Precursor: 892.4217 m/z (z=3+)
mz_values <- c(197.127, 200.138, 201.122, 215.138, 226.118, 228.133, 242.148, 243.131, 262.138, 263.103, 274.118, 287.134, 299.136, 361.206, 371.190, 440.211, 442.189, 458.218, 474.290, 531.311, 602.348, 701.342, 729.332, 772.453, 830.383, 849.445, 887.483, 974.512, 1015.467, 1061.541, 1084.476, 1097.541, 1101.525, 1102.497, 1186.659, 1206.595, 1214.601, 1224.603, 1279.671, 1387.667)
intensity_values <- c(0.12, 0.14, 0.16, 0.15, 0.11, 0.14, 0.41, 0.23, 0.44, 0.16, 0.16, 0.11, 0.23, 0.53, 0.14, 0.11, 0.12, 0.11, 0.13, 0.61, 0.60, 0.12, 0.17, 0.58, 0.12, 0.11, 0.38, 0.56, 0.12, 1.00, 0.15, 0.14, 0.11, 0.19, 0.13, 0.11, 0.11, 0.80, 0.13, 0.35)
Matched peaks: 262.14 is y(2) +DK, 361.21 is y(3) +V, 474.29 is y(4) +I, 531.31 is y(5) +G, 602.35 is y(6) +A, 772.45 is y(8) +GL, 887.48 is y(9) +D, 974.51 is y(10) +S, 1061.54 is y(11) +S, 1224.60 is y(12) +Y, 1387.67 is y(13) +Y, 242.15 is b(3) +GAI, 371.19 is b(4) +E, 458.22 is b(5) +S, 729.33 is b(8) +GDV, 830.38 is b(9) +T, 1015.47 is b(11) +GQ, 1102.50 is b(12) +S, 1206.60 is y(12)-H2O, 440.21 is b(5)-H2O, 1084.48 is b(12)-H2O, 701.34 is a(8), 201.12 is internal VT, 215.14 is internal IE-CO, 243.13 is internal IE, 274.12 is internal SW, 287.13 is internal TGQ
Matches:
* GAIESGDVTGQSWYYSSDGLAGIVDK [very strong]
PTMs: none
Precursor mass error: +1.3 ppm
Cleavages seen: 18 of 25
Precursor neutral mass: 2674.243 Da
Order not fixed by the main ion series: G1-I3, G6-V8, G10-Q11, G19-L20, D25-K26

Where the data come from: Enzyme used for proteolysis: trypsin. Which instrument and fragmentation? Q Exactive Plus and HCD.